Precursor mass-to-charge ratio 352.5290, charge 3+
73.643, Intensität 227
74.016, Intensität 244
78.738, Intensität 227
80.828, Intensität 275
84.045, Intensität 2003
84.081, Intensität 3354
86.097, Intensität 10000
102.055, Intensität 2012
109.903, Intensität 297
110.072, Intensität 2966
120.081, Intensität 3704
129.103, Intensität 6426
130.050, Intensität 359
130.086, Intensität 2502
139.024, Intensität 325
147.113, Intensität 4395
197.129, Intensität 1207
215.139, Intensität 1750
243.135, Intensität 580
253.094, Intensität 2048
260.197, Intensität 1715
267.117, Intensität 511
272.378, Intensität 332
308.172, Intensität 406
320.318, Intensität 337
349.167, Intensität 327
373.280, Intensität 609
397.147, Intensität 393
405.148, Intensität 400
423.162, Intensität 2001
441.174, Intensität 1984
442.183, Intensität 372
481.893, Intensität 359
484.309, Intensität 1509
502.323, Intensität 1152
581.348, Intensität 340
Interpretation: HDTSLELLK
Confidence in the match: 99%
PTMs: none | Precursor error: -0.7 ppm | Cleavages seen: 6 of 8 | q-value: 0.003 | Protein match: Hydroxyethylthiazole kinase (thiM, O25516) | Position in protein: 97-105 | Measured neutral mass: 1054.565 Da | Stretches of unproven order: H1-D2, T3-S4
Peak assignments: 84.045 is imm E-H2O, 84.081 is imm K-NH3, 86.097 is imm L/I, 102.055 is imm E, 110.072 is imm H, 129.103 is y1-H2O, 130.086 is y1-NH3, 147.113 is y1, 215.139 is internal LE-CO, 243.135 is internal LE, 253.094 is b2, 260.197 is y2, 373.280 is y3, 423.162 is b4-H2O, 441.174 is b4, 484.309 is y4-H2O, 502.323 is y4

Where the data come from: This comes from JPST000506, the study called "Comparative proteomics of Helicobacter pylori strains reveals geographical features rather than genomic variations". Recorded for this sample: organism: Helicobacter pylori. The proteins were cleaved with trypsin.